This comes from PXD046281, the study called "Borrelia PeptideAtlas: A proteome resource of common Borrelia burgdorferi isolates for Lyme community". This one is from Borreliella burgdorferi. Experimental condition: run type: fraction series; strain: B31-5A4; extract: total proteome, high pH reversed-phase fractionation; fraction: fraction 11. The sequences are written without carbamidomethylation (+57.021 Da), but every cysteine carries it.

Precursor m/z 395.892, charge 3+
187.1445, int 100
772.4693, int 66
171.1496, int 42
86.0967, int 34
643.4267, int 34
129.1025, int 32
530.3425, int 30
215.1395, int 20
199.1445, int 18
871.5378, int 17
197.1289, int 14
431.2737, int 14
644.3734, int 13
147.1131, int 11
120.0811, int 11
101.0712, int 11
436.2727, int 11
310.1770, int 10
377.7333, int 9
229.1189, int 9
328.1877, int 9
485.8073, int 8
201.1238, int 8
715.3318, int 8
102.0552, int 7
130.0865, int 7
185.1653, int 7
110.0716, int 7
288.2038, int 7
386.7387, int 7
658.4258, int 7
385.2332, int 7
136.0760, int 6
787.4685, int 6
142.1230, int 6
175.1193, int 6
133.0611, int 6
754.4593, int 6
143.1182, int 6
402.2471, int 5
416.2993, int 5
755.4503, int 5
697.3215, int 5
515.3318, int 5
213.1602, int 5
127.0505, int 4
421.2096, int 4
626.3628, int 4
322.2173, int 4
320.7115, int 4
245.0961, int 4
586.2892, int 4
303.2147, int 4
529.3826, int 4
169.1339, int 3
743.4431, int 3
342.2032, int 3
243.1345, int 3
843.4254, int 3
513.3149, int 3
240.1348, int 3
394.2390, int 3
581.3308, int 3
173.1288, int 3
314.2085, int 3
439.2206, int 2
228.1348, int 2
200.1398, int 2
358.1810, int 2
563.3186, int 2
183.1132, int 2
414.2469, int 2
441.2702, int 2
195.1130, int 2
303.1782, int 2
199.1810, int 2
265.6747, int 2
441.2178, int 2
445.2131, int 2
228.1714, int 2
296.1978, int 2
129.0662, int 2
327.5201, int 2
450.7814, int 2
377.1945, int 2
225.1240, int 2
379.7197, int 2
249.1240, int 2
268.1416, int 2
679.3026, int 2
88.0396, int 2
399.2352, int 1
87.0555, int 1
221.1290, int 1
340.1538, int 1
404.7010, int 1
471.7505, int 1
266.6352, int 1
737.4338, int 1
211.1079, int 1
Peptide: (+42.01)-KNEEIRLNK (0.85); alternatively K(+42.01)NEEIRLNK (0.10)
Calculated monoisotopic mass: 1184.6513 Da
Measured neutral mass: 1184.654 Da
Order not shown by the fragments: K1-E3, R6-N8
Labelled peaks, taking the likeliest candidate: 772.47 -> y6; 86.10 -> L/I immonium; 643.43 -> y5; 129.10 -> y1-H2O; 530.34 -> y4; 147.11 -> y1; 377.73 -> y6-H2O(2+); 102.06 -> E immonium; 130.09 -> y1-NH3; 386.74 -> y6(2+); 754.46 -> y6-H2O; 143.12 -> a1; 755.45 -> y6-NH3; 322.22 -> y5(2+); 513.31 -> y4-NH3; 265.67 -> y4(2+); 399.24 -> int(EIR); 87.06 -> N immonium